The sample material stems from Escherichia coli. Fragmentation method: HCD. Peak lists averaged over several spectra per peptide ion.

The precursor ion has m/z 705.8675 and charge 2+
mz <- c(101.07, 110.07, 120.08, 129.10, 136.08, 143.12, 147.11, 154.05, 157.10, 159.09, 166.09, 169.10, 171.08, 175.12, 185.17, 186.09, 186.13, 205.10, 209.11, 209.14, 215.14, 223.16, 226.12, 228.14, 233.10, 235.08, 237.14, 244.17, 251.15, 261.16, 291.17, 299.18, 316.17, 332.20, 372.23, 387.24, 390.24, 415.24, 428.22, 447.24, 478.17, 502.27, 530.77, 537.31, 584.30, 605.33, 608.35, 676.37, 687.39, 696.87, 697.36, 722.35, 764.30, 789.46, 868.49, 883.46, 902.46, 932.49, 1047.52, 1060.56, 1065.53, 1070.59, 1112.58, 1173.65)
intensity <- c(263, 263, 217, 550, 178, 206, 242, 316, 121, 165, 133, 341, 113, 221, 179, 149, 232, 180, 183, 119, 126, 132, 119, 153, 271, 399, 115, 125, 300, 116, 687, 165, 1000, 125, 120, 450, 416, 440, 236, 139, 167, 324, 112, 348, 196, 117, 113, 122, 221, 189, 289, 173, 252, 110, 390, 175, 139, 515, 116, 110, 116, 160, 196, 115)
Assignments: {"a1+": 101.07, "imm(H)": 110.07, "y1-H2O+": 129.10, "y1+": 147.11, "imm(W)": 159.09, "b2+": 186.09, "b3+": 299.18, "y2-NH3+": 316.17, "y3+": 447.24, "b9-H2O++": 530.77, "y4+": 584.30, "parent-H2O++": 696.87, "parent-H2O++ isotope": 697.36, "y6+": 883.46, "y8+": 1112.58}
Rank 1: QGITQWIHNWK, probability 0.99
Chemical formula: C66H95N19O16; Protein's organism: Escherichia coli; Order not fixed by the main ion series: Q1-G2, T4-Q5, W6-I7, N9-W10